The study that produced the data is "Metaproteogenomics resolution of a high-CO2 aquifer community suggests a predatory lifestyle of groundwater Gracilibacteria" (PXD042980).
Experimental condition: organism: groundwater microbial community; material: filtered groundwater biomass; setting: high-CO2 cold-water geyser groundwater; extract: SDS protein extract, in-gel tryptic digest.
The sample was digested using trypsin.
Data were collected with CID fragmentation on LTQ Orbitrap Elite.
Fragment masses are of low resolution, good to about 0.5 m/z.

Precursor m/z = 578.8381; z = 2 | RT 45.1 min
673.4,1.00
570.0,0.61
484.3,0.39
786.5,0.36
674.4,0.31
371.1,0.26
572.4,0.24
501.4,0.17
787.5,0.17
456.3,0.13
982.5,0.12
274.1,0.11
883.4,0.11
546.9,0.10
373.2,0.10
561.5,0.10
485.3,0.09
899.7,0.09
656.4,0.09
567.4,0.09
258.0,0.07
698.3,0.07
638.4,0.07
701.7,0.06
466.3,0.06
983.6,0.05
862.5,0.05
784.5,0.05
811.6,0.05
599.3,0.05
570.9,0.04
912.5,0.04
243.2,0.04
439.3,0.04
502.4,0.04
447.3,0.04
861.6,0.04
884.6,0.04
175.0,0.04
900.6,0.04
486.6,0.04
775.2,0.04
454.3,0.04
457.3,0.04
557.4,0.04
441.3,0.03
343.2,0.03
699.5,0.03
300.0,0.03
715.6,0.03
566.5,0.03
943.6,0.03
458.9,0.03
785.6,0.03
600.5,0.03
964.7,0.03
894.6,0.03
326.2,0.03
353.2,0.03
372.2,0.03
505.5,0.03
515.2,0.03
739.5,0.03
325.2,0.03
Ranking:
  AGELITAQVVR 99%
Modified residues: none | Error: +0.4 ppm | Explained intensity: 78% | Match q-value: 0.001 | Precursor neutral mass: 1155.662 Da | Order not shown by the fragments: A1-E3
Peak annotations:
- y1, 175.0
- y2, 274.1
- y3, 373.2
- y4, 501.4
- y5, 572.4
- y6, 673.4
- y7, 786.5
- y8, 899.7
- b4, 371.1
- b5, 484.3
- b8, 784.5
- b9, 883.4
- b10, 982.5
- b4-H2O, 353.2
- b5-H2O, 466.3
- b6-H2O, 567.4
- b7-H2O, 638.4
- a4, 343.2
- a5, 456.3
- a6, 557.4
- b7 or y6-NH3, 656.4
- precursor-H2O 2+, 570.0
- b4 isotope, 372.2
- b5 isotope, 485.3
- y4 isotope, 502.4
- y6 isotope, 674.4
- y7 isotope, 787.5
- b9 isotope, 884.6
- y8 isotope, 900.6
- b10 isotope, 983.6